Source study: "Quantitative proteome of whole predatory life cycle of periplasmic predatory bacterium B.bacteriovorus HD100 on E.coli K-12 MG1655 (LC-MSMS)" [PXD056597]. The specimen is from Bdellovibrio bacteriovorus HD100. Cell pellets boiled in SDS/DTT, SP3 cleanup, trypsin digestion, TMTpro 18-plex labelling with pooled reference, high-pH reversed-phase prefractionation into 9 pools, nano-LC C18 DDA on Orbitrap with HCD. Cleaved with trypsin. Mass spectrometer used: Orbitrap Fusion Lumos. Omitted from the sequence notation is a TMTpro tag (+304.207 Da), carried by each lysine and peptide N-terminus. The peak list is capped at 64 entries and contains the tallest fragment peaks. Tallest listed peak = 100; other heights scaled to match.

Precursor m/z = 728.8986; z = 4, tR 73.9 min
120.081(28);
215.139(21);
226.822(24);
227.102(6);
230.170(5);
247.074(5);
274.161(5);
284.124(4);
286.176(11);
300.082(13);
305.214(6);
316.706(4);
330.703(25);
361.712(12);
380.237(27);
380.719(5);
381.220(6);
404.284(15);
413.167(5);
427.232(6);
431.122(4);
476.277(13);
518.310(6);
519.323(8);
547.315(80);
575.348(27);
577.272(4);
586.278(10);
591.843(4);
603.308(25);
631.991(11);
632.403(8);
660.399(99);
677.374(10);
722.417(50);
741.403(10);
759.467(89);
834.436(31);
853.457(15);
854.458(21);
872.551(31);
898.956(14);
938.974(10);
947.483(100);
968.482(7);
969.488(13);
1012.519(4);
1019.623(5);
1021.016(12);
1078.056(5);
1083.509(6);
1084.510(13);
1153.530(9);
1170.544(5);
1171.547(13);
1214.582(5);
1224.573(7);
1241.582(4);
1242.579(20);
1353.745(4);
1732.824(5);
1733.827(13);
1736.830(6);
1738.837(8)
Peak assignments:
603.308  y5
518.310  y6(2+)
591.843  y7(2+)
1353.745  y9
677.374  y9(2+)
741.403  y10(2+)
834.436  y12(2+)
898.956  y13(2+)
947.483  y14(2+)
631.991  y14(3+)
1021.016  y15(2+)
476.277  b2
547.315  b3
660.399  b4
759.467  b5
872.551  b6
1019.623  b7
586.278  y5-NH3
938.974  y14-NH3(2+)
519.323  a3
632.403  a4
227.102  internal PE
284.124  internal PEG
413.167  internal PEGE
120.081  imm F
305.214  tag ion
Interpretation: GNAIVLFPEGEQGNFKPTTER
Chance of being right: 99%
Lower-ranked matches: n/a
Mods: only the fixed ones; Molecular formula: C118[13C]14H208N30[15N]4O39; Calculated mass: 2911.5689 Da; Error: -1.2 ppm; Backbone bonds with an ion: 13 of 20; Source protein: Phospholipid/glycerol acyltransferase domain-containing protein (Bd2719, Q6MJQ1); Measured neutral mass: 2911.565 Da; Order not fixed by the main ion series: G1-N2, G10-E11, G13-N14, P17-R21